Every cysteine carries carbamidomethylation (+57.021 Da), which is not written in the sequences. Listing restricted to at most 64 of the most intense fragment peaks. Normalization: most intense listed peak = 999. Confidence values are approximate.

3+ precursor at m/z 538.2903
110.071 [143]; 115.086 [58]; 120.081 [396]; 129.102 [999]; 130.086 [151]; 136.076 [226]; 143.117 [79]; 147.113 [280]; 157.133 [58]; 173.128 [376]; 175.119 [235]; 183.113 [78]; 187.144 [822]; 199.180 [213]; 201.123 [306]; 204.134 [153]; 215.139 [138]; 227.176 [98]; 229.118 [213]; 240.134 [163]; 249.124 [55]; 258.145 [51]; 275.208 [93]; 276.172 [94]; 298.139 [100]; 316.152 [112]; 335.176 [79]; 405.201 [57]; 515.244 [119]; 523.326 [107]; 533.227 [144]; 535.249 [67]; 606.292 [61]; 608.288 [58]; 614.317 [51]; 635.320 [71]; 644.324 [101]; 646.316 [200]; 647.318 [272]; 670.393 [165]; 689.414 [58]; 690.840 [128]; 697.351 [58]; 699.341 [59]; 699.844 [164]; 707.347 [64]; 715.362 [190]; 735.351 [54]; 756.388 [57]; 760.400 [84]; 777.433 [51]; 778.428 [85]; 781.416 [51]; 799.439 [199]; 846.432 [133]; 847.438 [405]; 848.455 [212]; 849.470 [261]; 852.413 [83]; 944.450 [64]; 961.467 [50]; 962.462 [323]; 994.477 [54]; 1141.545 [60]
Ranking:
1. SLKEGEAVEFTFKK, secure, 99%
Formula: C74H117N17O23
Mass error: -1.1 ppm
Intensity explained: 35%
Bond coverage: 9 of 13
Observed mass: 1611.849 Da
Residues the ladder does not order: S1-L2, K3-G5, T11-F12
Fragment assignments:
110.071 [143] [none]; 115.086 [58] [none]; 120.081 [396] [Imm-F]; 129.102 [999] [y1-H2O]; 130.086 [151] [y1-NH3]; 136.076 [226] [none]; 143.117 [79] [none]; 147.113 [280] [y1]; 157.133 [58] [none]; 173.128 [376] [a2]; 175.119 [235] [none]; 183.113 [78] [b2-H2O]; 187.144 [822] [none]; 199.180 [213] [none]; 201.123 [306] [b2]; 204.134 [153] [none]; 215.139 [138] [none]; 227.176 [98] [none]; 229.118 [213] [none]; 240.134 [163] [none]; 249.124 [55] [none]; 258.145 [51] [b5++]; 275.208 [93] [y2]; 276.172 [94] [none]; 298.139 [100] [none]; 316.152 [112] [none]; 335.176 [79] [none]; 405.201 [57] [none]; 515.244 [119] [none]; 523.326 [107] [y4]; 533.227 [144] [none]; 535.249 [67] [none]; 606.292 [61] [none]; 608.288 [58] [none]; 614.317 [51] [none]; 635.320 [71] [none]; 644.324 [101] [b6]; 646.316 [200] [none]; 647.318 [272] [none]; 670.393 [165] [y5]; 689.414 [58] [none]; 690.840 [128] [none]; 697.351 [58] [b7-H2O]; 699.341 [59] [none]; 699.844 [164] [none]; 707.347 [64] [none]; 715.362 [190] [b7]; 735.351 [54] [none]; 756.388 [57] [none]; 760.400 [84] [none]; 777.433 [51] [none]; 778.428 [85] [none]; 781.416 [51] [none]; 799.439 [199] [y6]; 846.432 [133] [none]; 847.438 [405] [none]; 848.455 [212] [none]; 849.470 [261] [none]; 852.413 [83] [none]; 944.450 [64] [none]; 961.467 [50] [none]; 962.462 [323] [none]; 994.477 [54] [none]; 1141.545 [60] [none]

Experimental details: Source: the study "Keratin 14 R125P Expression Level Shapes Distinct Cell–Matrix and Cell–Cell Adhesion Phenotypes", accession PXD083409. Biological source: Homo sapiens. Recorded for this sample: material: integrin adhesion complexes from keratinocytes; time: 72 h culture; extract: DTBP-crosslinked integrin adhesion complex isolation, in-gel trypsin digestion. Cleavage enzyme: trypsin. Data acquired on Q Exactive HF.